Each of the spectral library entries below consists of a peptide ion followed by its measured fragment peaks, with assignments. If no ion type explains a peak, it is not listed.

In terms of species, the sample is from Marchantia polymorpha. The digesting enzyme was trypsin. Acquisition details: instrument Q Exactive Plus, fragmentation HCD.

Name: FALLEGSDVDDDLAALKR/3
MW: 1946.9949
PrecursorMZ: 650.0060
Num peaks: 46
120.08 677 immonium F
157.13 46 internal-AL-28
175.12 278 y1
185.13 86 internal-AL
187.11 45 internal-DV-28
191.12 475 a2
199.18 318 internal-LL-28
215.10 40 internal-DV
215.14 108 internal-LE-28
219.11 999 b2
227.17 217 internal-LL
242.08 58 internal-GSD-18
243.13 148 internal-LE
260.09 88 internal-GSD
298.21 59 internal-ALL
300.15 41 internal-LEG
303.21 116 y2
332.20 492 b3
389.13 85 internal-EGSD
416.30 119 y3
417.29 66 a4
445.28 37 b4
451.26 52 y8^2
487.33 178 y4
508.77 67 y9^2
558.30 124 y10^2
558.37 209 y5
615.82 87 y11^2
659.33 102 y12^2
671.45 173 y6
678.84 59 y13-18^2
687.84 554 y13^2
743.36 325 y14-18^2
752.37 516 y14^2
786.48 156 y7
799.90 42 y15-18^2
808.91 362 y15^2
865.45 128 y16^2
900.97 42 y17^2
901.51 207 y8
1016.53 497 y9
1115.60 147 y10
1230.63 81 y11
1317.66 42 y12
1374.68 113 y13
1503.72 38 y14
ID confidence: 0.99

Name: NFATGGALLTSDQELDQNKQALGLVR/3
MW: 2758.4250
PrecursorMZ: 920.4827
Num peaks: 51
120.08 282 immonium F
173.09 72 internal-AT
175.12 160 y1
234.12 999 a2
245.09 112 b2-17
262.12 931 b2
274.19 58 y2
287.13 58 internal-ATGG
299.17 56 internal-GGAL
315.14 88 b3-18
316.13 111 b3-17
333.15 639 b3
416.19 46 b4-18
434.20 127 b4
444.29 177 y4
531.22 46 b6-17
557.38 85 y5
601.27 47 b7-18
602.26 76 b7-17
619.28 64 b7
628.41 164 y6
715.35 57 b8-17
756.47 139 y7
797.93 62 y14-17^2
806.44 116 y14^2
827.44 80 b9-18
863.96 78 y15^2
884.56 62 y8
907.47 257 y16^2
914.47 46 precursor-18^3
949.48 46 y17-17^2
957.99 663 y17^2
998.61 83 y9
1006.03 52 y18-17^2
1014.54 566 y18^2
1071.08 422 y19^2
1106.60 150 y20^2
1126.67 178 y10
1135.11 263 y21^2
1155.11 62 y22-17^2
1163.62 591 y22^2
1205.14 53 y23-18^2
1205.63 87 y23-17^2
1214.15 687 y23^2
1240.67 82 y24-18^2
1249.67 459 y24^2
1354.78 91 y12
1483.82 63 y13
1611.88 57 y14
1813.94 62 y16
1914.98 69 y17
ID confidence: 0.99

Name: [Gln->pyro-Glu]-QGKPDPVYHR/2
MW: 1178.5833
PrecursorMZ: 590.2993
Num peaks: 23
110.07 117 immonium H
136.08 34 immonium Y
141.07 35 a2
158.09 40 y1-17
175.12 303 y1
186.12 55 internal-GK
197.13 36 internal-PV
213.09 63 internal-PD
297.16 107 b3
312.18 64 y2
336.18 48 y5^2
394.21 52 b4
442.22 65 y7^2
475.24 130 y3
491.22 89 b5-18
509.24 361 b5
581.29 37 precursor-18^2
581.79 45 precursor-17^2
671.36 999 y5
786.38 75 y6
866.41 39 y7-17
883.44 369 y7
1005.47 61 b9
ID confidence: 0.99